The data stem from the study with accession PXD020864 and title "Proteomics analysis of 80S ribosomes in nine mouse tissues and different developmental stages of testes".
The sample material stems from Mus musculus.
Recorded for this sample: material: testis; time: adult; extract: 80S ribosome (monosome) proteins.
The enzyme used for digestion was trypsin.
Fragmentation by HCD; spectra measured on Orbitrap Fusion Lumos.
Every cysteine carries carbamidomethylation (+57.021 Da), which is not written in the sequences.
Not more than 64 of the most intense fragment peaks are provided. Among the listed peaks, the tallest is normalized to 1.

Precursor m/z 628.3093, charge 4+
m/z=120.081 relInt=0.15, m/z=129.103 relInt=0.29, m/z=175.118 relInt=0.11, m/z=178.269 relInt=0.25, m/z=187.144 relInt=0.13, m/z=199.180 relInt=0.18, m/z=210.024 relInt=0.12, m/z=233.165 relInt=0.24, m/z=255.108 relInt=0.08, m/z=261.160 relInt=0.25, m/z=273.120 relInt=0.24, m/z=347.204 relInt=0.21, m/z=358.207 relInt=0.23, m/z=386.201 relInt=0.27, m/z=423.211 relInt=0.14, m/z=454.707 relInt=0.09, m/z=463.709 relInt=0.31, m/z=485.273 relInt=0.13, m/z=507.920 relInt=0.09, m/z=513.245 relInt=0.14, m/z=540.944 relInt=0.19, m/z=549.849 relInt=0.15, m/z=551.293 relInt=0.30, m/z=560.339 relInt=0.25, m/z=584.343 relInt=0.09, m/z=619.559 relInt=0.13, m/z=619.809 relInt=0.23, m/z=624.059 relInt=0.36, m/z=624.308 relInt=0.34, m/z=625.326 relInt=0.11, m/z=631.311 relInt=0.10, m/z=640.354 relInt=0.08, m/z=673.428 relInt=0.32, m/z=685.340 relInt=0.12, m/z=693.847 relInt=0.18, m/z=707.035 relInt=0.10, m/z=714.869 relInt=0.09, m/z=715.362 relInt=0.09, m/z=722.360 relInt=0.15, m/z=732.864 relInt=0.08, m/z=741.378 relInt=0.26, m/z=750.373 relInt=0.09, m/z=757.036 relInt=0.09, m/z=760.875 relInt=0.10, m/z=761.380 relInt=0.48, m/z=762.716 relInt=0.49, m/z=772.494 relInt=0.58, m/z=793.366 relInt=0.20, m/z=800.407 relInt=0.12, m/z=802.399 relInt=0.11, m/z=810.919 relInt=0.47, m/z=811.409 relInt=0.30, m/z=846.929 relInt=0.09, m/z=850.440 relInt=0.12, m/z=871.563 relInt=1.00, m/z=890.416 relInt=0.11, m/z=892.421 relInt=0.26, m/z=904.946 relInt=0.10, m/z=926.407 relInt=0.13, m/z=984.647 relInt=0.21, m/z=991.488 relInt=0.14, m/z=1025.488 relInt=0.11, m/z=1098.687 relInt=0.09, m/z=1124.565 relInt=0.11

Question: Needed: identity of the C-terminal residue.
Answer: Arginine, i.e. R.

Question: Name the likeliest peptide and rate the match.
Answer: ERHPGSFDVVHVKDANGNGFATR - very high, 99%

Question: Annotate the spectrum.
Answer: 624.059 is parent-NH3++++ | 624.308 is parent-NH3++++ M+1 | 463.709 is b8++ | 551.293 is y5 | 347.204 is y3 | 793.366 is b7-H2O | 693.847 is y13++ | 120.081 is imm. F | 722.360 is y7 | 423.211 is b3 | 513.245 is b9++ | 926.407 is b8 | 685.340 is y13-NH3++ | 850.440 is y16++ | 1124.565 is b10 | 890.416 is y9-NH3 | 175.118 is y1 | 1025.488 is b9 | 625.326 is y12++ | 802.399 is b14++ | 631.311 is b11++ | 454.707 is b8-H2O++